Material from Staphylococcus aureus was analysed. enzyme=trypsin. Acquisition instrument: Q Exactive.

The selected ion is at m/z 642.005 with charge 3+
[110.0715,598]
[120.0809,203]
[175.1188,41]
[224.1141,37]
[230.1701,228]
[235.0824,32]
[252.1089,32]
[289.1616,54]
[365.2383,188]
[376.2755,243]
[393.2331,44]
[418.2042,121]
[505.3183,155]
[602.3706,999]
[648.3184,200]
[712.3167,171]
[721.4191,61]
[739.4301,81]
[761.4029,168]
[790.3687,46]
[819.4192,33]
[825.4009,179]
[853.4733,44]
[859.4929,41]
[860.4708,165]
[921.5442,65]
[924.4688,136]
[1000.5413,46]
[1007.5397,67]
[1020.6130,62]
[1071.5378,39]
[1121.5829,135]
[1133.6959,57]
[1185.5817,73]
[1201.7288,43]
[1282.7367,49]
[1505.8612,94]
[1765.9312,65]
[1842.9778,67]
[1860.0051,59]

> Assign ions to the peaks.
mz,ion
376.2755,y1
505.3183,y2
602.3706,y3
739.4301,y4
853.4733,y5
1000.5413,y6
393.2331,b1
712.3167,b4
825.4009,b5
924.4688,b6
1071.5378,b7
1185.5817,b8
721.4191,y4-H2O
648.3184,b4-CH4SO
761.4029,b5-CH4SO
860.4708,b6-CH4SO
1007.5397,b7-CH4SO
1121.5829,b8-CH4SO
365.2383,a1
224.1141,int. NH-CO
252.1089,int. NH
110.0715,imm. H
120.0809,imm. F
230.1701,tag ion

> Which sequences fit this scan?
[TMT6plex]-YM[Oxidation]GDLVFNHPEK[TMT6plex]
Certainty: very high

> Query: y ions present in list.
y1, y2, y3, y4, y5 and y6.

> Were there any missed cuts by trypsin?
Zero.